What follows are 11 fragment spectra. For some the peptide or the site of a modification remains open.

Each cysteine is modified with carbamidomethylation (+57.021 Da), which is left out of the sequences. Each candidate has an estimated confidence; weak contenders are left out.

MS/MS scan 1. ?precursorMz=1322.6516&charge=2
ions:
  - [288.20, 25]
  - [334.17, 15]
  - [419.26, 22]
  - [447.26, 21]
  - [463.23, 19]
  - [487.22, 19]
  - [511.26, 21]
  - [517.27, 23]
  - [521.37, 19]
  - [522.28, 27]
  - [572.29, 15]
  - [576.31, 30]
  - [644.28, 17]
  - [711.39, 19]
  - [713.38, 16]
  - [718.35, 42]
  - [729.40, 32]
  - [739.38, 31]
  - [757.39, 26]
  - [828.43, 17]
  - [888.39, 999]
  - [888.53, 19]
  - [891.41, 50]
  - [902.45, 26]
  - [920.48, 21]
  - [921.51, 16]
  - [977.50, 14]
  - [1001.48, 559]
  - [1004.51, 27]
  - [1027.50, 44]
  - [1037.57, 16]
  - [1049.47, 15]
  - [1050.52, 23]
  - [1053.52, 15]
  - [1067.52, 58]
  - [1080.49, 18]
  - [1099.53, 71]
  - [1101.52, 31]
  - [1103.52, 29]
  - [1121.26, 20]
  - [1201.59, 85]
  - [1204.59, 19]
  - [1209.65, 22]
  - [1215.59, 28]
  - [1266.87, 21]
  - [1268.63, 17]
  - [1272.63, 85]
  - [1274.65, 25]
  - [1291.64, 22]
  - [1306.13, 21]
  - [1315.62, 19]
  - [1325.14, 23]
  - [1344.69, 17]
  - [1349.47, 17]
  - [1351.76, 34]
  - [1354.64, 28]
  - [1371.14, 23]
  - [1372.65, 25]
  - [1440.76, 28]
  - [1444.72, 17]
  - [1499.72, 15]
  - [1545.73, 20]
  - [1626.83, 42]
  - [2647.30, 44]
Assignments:
y2 +LR: 288.20
y5 +GGD: 517.27
y8 +PNC: 888.39
y9 +I: 1001.48
y11 +TV: 1201.59
y12 +A: 1272.63
y19^2+: 1099.53
b3 +SVF: 334.17
b4 +I: 447.26
b6 +FY: 757.39
b8 +YF: 1067.52
b11 +FSA: 1372.65
b5-H2O: 576.31
b6-H2O: 739.38
b7-H2O: 902.45
b11-H2O: 1354.64
a4: 419.26
a6: 729.40
Top hit: SVFIFYYFFSAATVIPNCGGDLR, good
Modified residues: only the fixed ones | Formula: C126H178N28O33S | Intensity explained: 67% | Taxon: Mus musculus | Measured neutral mass: 2643.289 Da

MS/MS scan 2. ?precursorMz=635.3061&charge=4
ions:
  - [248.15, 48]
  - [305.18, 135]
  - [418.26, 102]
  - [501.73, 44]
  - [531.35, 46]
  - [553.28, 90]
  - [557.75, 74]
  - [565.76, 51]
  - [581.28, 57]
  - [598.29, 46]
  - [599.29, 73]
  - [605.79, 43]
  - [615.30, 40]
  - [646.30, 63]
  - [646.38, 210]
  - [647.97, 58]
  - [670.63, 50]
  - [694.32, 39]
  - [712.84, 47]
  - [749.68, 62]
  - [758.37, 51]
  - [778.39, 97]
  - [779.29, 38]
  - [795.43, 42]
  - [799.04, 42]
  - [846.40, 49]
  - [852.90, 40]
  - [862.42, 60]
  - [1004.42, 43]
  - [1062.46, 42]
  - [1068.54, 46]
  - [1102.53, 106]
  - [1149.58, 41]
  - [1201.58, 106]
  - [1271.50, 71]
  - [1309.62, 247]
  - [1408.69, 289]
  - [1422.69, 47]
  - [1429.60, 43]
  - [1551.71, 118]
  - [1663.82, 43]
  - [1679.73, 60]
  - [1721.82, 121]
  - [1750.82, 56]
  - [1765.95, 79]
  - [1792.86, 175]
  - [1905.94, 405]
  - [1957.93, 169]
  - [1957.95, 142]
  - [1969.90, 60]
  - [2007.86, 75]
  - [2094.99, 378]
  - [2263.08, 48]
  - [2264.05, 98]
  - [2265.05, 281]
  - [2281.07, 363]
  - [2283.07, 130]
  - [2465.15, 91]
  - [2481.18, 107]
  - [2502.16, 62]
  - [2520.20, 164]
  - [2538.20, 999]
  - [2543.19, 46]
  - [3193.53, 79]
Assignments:
y3 +GTK: 305.18
y4 +I: 418.26
y5 +I: 531.35
y6 +D: 646.38
y10: 1149.58
y11 +C: 1309.62
y12 +V: 1408.69
y13^2+ +F: 778.39
y16 +KNC: 1957.93
y17 +H: 2094.99
y18 +W: 2281.07
y19^4+ +I: 599.29
y20 +S: 2481.18
b5: 581.28
b9^2+: 565.76
b10^2+ +V: 615.30
b16: 2007.86
b16^2+: 1004.42
y11-H2O^2+: 646.30
y18-H2O: 2263.08
y18-NH3: 2264.05
a5: 553.28
precursor: 2538.20
Top hit: GSIWHKNCFVCTNCKDIIGTK, firm
Modified residues: only the fixed ones | Formula: C109H172N32O32S3 | Intensity explained: 53% | Taxon: Mus musculus | Measured neutral mass: 2537.195 Da

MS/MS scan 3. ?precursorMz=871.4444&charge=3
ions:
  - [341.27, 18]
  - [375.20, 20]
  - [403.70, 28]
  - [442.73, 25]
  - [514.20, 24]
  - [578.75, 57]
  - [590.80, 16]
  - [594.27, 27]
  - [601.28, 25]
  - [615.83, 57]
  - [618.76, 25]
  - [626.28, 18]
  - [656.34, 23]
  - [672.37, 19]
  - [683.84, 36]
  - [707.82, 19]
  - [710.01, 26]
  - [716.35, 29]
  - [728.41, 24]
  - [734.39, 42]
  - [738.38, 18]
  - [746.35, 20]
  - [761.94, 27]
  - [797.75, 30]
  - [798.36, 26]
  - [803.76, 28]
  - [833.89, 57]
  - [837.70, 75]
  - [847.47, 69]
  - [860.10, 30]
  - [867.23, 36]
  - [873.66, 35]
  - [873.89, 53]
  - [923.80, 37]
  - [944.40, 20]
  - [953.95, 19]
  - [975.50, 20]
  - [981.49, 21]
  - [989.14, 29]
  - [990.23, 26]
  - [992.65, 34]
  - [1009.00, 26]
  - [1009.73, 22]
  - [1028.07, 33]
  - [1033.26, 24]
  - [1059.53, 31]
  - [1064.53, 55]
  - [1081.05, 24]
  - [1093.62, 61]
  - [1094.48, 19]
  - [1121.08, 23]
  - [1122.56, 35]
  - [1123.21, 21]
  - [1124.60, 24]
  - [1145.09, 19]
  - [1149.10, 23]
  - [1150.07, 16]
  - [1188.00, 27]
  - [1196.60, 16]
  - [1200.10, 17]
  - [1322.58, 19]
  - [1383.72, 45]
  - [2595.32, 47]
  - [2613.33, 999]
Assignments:
y6: 734.39
y7 +L: 847.47
y9 +FV: 1093.62
y10^2+ +H: 615.83
y11^2+ +I: 672.37
b7: 798.36
b10^2+ +CPT: 578.75
b14^2+: 833.89
b17^2+ +VLA: 975.50
b11-H2O^2+: 626.28
Top hit: NPDVEKDCPTIIHFVLANINFR, good
Modified residues: only the fixed ones | Formula: C117H182N32O34S | Intensity explained: 15% | Taxon: Mus musculus | Measured neutral mass: 2611.311 Da

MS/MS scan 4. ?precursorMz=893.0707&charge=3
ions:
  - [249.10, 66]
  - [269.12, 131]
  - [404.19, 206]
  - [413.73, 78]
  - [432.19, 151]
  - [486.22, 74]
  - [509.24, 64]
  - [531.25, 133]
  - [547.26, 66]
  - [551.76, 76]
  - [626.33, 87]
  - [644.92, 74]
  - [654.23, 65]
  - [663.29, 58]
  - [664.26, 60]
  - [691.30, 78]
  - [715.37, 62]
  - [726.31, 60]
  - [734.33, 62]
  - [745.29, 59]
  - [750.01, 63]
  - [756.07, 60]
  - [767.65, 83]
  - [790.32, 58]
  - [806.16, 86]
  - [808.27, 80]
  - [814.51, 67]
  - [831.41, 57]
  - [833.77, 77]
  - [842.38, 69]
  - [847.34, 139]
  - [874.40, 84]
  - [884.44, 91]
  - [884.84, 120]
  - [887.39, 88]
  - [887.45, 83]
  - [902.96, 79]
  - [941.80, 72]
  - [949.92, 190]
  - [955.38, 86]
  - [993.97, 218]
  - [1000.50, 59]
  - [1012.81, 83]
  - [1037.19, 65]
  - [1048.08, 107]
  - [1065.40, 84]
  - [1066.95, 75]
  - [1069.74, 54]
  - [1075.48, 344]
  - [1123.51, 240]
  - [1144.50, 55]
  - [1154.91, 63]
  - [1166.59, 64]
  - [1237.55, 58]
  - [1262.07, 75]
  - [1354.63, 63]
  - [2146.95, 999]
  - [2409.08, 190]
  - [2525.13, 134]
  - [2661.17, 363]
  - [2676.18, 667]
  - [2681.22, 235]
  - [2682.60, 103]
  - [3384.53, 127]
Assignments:
y17^2+: 993.97
y18 +C: 2146.95
y19^2+ +V: 1123.51
y20 +Y: 2409.08
y21^2+ +N: 1262.07
b3 +GPN: 269.12
b4 +Y: 432.19
b5 +V: 531.25
y16-NH3^2+: 949.92
b7-NH3: 745.29
precursor-NH3^3+: 887.39
Top hit: GPNYVCAQEVNLQNDKFGNCHGR, tentative
Measured neutral mass: 2676.190 Da

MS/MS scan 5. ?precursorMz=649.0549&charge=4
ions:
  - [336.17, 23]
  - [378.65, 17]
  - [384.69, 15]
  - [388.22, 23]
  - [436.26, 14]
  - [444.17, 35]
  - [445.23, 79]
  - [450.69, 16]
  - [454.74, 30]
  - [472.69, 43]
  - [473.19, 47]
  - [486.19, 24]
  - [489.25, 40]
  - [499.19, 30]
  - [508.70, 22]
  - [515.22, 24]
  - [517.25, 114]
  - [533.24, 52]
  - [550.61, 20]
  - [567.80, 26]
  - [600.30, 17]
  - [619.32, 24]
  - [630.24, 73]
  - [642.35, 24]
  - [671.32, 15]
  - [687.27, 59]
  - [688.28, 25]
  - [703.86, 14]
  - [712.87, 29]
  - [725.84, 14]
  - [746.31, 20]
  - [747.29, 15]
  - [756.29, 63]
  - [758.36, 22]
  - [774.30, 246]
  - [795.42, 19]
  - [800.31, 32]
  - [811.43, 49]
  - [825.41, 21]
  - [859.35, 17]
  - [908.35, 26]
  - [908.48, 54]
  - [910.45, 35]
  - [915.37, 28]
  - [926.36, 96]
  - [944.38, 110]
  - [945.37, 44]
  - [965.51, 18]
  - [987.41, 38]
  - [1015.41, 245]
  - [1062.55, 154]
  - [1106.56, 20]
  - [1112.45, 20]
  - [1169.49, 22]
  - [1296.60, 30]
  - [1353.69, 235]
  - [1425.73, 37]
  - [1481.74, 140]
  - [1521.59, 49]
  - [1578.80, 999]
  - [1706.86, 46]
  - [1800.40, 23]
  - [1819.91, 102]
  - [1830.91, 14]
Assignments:
y14: 1819.91
y14^2+: 910.45
b7: 774.30
b15^2+: 915.37
b7-H2O: 756.29
a7: 746.31
Top hit: QCAEAVDKCPM(ox)CYTVITFKQK, tentative
Measured neutral mass: 2592.190 Da

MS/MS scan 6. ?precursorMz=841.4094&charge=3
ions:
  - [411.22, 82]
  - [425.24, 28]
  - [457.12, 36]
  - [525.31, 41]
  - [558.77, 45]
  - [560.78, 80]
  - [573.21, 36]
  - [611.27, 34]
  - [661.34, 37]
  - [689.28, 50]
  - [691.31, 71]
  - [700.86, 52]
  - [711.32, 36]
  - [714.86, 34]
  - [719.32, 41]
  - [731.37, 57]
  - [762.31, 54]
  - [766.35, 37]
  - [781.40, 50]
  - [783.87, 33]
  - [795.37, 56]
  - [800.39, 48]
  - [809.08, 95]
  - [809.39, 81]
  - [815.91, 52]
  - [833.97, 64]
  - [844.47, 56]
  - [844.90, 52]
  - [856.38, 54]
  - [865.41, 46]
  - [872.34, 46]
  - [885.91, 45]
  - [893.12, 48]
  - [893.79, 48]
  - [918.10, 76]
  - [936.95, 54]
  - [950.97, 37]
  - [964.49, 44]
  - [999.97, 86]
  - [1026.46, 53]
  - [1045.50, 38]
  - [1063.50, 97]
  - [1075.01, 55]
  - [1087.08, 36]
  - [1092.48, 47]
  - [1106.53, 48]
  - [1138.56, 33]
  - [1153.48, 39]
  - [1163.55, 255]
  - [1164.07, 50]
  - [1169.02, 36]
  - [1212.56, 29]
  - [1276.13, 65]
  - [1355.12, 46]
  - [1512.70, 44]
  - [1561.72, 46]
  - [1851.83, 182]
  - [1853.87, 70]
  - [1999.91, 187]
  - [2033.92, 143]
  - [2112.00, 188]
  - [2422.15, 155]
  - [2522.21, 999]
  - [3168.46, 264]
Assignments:
y6: 766.35
y7 +V: 865.41
y8 +V: 964.49
y14^2+: 844.90
y15 +Y: 1851.83
y16^2+ +F: 999.97
y17 +L: 2112.00
y19^2+ +DV: 1163.55
b4: 411.22
b9: 1063.50
b9-H2O: 1045.50
b17-NH3: 1999.91
precursor: 2522.21
PDVL internal: 425.24
Top hit: VPDVLFYDNVQHMVVMEDMLK, good
Modified residues: none | Formula: C113H176N26O33S3 | Intensity explained: 44% | Taxon: Mus musculus | Measured neutral mass: 2521.206 Da

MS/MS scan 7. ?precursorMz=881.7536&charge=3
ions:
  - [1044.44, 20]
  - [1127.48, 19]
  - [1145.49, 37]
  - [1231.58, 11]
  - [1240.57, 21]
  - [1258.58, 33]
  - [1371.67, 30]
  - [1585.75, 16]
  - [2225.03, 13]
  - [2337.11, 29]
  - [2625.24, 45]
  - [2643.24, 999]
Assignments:
b8: 1044.44
b9 +T: 1145.49
b10 +I: 1258.58
b11 +I: 1371.67
b13 +VD: 1585.75
b20: 2337.11
b9-H2O: 1127.48
b10-H2O: 1240.57
precursor: 2643.24
Top hit: RCEAFGWHTIIVDGHSVEELCK, good
Modified residues: only the fixed ones | Formula: C115H175N33O35S2 | Intensity explained: 95% | Taxon: Mus musculus | Measured neutral mass: 2642.239 Da

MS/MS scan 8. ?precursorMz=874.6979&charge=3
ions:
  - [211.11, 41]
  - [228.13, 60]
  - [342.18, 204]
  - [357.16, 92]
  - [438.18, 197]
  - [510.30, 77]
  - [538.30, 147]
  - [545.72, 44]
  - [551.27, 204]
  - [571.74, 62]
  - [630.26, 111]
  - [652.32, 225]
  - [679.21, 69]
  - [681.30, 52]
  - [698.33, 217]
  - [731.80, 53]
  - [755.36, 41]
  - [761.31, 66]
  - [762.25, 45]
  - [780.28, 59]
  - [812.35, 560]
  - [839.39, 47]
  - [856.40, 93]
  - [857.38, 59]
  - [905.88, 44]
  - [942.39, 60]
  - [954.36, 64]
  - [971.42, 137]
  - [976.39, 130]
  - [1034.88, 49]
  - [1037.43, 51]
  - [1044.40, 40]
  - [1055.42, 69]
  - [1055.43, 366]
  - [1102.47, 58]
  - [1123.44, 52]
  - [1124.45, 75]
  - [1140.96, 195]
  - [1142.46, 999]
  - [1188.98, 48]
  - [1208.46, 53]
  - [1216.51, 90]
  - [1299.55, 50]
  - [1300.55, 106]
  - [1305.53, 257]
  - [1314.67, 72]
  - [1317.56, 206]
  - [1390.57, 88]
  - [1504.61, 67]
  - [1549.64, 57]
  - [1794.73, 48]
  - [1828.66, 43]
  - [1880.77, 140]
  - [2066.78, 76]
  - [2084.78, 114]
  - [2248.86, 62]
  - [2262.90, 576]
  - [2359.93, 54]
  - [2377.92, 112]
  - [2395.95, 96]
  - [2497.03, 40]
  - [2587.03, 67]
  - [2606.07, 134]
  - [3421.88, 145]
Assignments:
y3 +CMK: 438.18
y4 +L: 551.27
y5 +T: 652.32
y6 +C: 812.35
y8 +NE: 1055.43
y9 +S: 1142.46
y9^2+: 571.74
y10 +Y: 1305.53
y17: 2084.78
y19^2+ +PV: 1140.96
b2 +NL: 228.13
b3 +N: 342.18
b5 +PV: 538.30
b6 +C: 698.33
b7 +G: 755.36
b8 +T: 856.40
b9 +D: 971.42
b10 +M: 1102.47
b11 +N: 1216.51
b12 +T: 1317.56
y8-H2O: 1037.43
y9-H2O: 1124.45
y16-NH3^2+: 954.36
y17-H2O: 2066.78
y19-H2O: 2262.90
y20-NH3: 2377.92
y20-H2O^2+: 1188.98
b2-NH3: 211.11
b6-NH3: 681.30
b12-H2O: 1299.55
b14-H2O: 1549.64
a5: 510.30
PVC internal: 357.16
PVCGTD internal: 630.26
Top hit: NLNPVCGTDMNTYSNECTLCMK, firm
Modified residues: only the fixed ones | Formula: C104H168N30O39S5 | Intensity explained: 74% | Taxon: Mus musculus | Measured neutral mass: 2621.072 Da

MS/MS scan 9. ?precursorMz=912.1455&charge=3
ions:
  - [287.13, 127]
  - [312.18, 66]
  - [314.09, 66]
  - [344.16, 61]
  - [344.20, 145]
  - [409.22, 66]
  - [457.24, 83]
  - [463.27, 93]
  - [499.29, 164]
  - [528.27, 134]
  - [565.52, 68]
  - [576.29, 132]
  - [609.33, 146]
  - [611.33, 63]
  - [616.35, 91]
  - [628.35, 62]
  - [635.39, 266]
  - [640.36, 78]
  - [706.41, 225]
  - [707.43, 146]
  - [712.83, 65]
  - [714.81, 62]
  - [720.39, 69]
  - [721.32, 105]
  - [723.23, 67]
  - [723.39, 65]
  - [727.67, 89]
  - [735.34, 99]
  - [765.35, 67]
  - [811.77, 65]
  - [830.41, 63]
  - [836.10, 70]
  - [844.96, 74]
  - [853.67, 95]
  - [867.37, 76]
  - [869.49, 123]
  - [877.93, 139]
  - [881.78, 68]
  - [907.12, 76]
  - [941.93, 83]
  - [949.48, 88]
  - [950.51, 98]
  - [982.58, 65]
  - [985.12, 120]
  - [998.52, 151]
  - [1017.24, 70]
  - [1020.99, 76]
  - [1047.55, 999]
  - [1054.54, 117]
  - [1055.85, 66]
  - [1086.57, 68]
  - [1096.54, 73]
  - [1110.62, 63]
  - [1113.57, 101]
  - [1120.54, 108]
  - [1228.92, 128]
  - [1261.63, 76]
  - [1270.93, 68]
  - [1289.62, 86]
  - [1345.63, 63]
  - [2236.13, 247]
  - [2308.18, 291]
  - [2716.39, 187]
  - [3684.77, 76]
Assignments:
y2 +HR: 312.18
y8: 950.51
y9 +P: 1047.55
y19^2+: 1054.54
y21 +GA: 2236.13
y24^2+ +SQA: 1261.63
b5: 499.29
b7-H2O: 609.33
b8-NH3: 723.39
SQA internal: 287.13
Top hit: VLSQAGALQLGADFSQTPPVDDVLHR, tentative
Measured neutral mass: 2733.415 Da

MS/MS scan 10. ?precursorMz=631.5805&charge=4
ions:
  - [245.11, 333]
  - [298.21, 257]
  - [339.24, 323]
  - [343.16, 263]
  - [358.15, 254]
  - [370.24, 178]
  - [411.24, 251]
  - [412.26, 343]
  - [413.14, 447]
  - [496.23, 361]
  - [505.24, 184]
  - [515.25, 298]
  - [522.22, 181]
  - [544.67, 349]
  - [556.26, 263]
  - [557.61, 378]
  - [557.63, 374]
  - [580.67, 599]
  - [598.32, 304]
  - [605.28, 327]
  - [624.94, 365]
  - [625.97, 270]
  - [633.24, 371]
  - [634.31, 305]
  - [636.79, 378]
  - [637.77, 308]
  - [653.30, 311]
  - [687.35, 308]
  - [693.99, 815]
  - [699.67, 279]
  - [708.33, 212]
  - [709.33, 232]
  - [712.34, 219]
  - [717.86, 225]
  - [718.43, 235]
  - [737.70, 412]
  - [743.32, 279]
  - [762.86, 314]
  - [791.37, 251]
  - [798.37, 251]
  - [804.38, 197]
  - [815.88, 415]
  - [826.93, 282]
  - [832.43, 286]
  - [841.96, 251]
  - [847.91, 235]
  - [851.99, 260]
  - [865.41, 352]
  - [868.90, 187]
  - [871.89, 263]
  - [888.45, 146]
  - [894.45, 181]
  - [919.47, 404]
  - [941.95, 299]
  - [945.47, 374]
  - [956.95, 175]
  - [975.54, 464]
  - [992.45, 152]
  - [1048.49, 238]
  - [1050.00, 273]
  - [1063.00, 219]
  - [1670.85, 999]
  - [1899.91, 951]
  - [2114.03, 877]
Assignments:
y7: 832.43
y11^2+: 687.35
y14 +PEA: 1670.85
y14^3+: 557.61
y16 +ND: 1899.91
b3 +IIA: 298.21
y14-H2O^2+: 826.93
y16-NH3^2+: 941.95
y18-NH3^2+: 1048.49
Top hit: IIAINVNDPEAEKFHDIDDVKK, tentative
Measured neutral mass: 2522.293 Da

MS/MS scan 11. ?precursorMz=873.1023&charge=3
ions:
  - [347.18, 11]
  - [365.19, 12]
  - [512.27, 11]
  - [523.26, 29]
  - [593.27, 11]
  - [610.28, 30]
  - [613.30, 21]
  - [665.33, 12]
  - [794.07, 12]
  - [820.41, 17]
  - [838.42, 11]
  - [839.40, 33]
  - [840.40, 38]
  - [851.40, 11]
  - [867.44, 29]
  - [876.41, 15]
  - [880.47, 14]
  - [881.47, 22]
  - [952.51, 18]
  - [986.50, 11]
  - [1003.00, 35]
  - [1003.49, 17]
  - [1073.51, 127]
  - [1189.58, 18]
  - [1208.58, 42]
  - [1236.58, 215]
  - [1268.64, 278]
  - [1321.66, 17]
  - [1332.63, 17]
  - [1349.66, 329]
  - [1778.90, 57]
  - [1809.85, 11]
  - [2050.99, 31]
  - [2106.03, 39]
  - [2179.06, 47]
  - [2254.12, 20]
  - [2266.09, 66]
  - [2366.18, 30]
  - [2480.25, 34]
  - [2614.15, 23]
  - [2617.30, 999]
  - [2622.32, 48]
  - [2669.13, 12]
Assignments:
y7: 880.47
y11: 1268.64
y15: 1778.90
y17^2+ +PE: 1003.00
y18 +T: 2106.03
y20 +LF: 2366.18
y21 +N: 2480.25
b3 +HNL: 365.19
b4 +F: 512.27
b5 +T: 613.30
b7 +PE: 839.40
b9 +PH: 1073.51
b10 +Y: 1236.58
b11 +I: 1349.66
b3-H2O: 347.18
b10-NH3^2+: 610.28
b11-NH3: 1332.63
a10: 1208.58
a11: 1321.66
precursor-NH3^3+: 867.44
precursor: 2617.30
PGYAGF internal: 593.27
Top hit: HNLFTPEPHYIPGYAGFYPQLR, good
Modified residues: none | Formula: C126H173N31O31 | Intensity explained: 83% | Taxon: Mus musculus | Measured neutral mass: 2616.285 Da

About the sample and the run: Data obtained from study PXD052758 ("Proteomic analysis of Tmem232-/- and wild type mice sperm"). The sample was prepared from Mus musculus. Proteins were proteolysed with trypsin. For these measurements the instrument was timsTOF Pro. These are deconvoluted peaks, so an ion of higher charge, the precursor included, can appear at its 1+ m/z.